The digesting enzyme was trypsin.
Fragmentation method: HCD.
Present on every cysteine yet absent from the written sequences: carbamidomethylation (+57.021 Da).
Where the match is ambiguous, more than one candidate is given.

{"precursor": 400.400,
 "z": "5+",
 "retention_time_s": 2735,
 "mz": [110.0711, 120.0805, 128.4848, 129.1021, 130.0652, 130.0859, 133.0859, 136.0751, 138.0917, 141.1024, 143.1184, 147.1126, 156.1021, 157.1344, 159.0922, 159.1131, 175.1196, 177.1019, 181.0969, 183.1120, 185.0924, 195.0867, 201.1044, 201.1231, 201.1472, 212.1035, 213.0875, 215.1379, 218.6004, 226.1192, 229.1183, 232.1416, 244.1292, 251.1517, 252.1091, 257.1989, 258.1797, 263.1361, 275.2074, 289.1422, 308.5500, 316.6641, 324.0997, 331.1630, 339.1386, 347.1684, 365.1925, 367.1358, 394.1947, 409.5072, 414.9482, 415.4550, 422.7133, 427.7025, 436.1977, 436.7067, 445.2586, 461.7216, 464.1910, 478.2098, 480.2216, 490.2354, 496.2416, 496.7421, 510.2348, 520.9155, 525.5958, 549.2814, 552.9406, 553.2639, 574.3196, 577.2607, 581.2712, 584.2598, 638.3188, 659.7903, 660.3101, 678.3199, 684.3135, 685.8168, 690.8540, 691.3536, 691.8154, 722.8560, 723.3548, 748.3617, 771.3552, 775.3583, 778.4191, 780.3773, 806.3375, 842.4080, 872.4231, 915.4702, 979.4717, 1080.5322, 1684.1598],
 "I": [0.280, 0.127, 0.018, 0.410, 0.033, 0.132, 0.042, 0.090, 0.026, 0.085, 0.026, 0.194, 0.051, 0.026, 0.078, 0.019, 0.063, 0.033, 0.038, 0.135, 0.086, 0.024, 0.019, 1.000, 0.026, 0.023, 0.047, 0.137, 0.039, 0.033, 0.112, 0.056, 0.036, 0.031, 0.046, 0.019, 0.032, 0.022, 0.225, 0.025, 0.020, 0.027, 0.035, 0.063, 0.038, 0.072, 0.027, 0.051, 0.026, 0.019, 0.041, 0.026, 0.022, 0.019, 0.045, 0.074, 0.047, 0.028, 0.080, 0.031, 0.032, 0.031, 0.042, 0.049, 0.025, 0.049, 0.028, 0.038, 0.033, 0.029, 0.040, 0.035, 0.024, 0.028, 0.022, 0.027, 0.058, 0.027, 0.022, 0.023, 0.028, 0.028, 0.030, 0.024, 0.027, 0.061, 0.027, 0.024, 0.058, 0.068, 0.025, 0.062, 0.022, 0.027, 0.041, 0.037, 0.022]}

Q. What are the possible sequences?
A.
#1 LDLPDGGHLTHGFM(+15.99)TDKK, probability 99%

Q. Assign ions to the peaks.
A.
- H immonium, 110.0711
- F immonium, 120.0805
- y1-H2O, 129.1021
- y1-NH3, 130.0859
- y1, 147.1126
- int. PD-CO, 185.0924
- int. GH, 195.0867
- a2, 201.1231
- int. PD, 213.0875
- int. LT, 215.1379
- b2, 229.1183
- int. DK, 244.1292
- int. HL, 251.1517
- int. GGH, 252.1091
- y2-H2O, 257.1989
- y2-NH3, 258.1797
- y2, 275.2074
- int. GGHL, 365.1925
- int. DGGH, 367.1358
- b8-H2O++, 394.1947
- int. PDGGH, 464.1910
- y8++, 490.2354
- y15+++, 552.9406
- y5-CH4SO, 574.3196
- y5, 638.3188
- y12-NH3++, 685.8168
- y13-CH4SO++, 690.8540
- y13-CH4SO++ 13C, 691.3536
- y13++, 722.8560
- y13++ 13C, 723.3548
- y14-H2O++, 771.3552
- y14++, 780.3773
- y7, 842.4080
- y8-CH4SO, 915.4702
- y8, 979.4717
- y9, 1080.5322

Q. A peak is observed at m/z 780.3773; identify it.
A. m/z 780.3773, ion y14++, the last 14 residues (DGGHLTHGFMTDKK), charge 2+.